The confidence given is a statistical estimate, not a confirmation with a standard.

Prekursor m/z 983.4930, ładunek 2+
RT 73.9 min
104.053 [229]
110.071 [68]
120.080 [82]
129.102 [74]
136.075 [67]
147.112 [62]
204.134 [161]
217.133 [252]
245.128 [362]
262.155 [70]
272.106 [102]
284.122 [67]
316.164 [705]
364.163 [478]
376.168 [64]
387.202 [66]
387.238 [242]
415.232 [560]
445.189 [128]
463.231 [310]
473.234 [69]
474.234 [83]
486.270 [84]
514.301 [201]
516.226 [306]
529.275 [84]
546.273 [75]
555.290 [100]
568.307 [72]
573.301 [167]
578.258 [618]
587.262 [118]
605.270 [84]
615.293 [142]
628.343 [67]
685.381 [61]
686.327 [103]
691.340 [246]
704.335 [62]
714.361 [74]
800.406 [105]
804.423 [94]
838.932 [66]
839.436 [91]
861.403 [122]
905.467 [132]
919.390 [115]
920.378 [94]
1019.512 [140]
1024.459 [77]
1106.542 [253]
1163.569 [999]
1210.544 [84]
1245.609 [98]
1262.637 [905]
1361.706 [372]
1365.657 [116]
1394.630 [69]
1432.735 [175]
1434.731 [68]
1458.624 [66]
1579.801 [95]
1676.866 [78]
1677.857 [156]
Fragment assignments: 104.053 -> immonium M; 120.080 -> immonium F; 129.102 -> y1-H2O; 147.112 -> y1; 204.134 -> y2; 217.133 -> internal PF-CO; 245.128 -> internal PF; 272.106 -> b3-H2O; 316.164 -> internal PFA; 364.163 -> y3; 376.168 -> internal MPF; 415.232 -> internal PFAV; 463.231 -> y4; 514.301 -> internal PFAVV; 516.226 -> b5-H2O; 578.258 -> y5; 587.262 -> b6-H2O; 605.270 -> b6; 686.327 -> b7-H2O; 691.340 -> y6; 704.335 -> b7; 804.423 -> y7; 838.932 -> y16++; 839.436 -> y16++ isotope; 905.467 -> y8; 1019.512 -> y9; 1106.542 -> y10; 1163.569 -> y11; 1245.609 -> y12-NH3; 1262.637 -> y12; 1361.706 -> y13; 1432.735 -> y14; 1579.801 -> y15; 1676.866 -> y16; 1677.857 -> y16 isotope
Rank 1: ASMPFAVVGSNTLIDVC(+57.02)GK 99%
PTMs: carbamidomethylation on C17 | Mass error: +0.8 ppm | Backbone bonds with an ion: 16 of 18 | Protein: Septin (LOC116289656, A0A6P8HII8) | Residues: 236-254 | Neutral mass: 1964.971 Da | Residues whose order the peaks leave open: A1-M3

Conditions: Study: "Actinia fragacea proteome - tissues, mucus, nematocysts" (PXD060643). Source organism: Actinia fragacea. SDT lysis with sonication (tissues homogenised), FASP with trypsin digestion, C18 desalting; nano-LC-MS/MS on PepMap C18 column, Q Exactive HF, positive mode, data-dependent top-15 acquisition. For digestion, trypsin was used. Recorded on Q Exactive HF.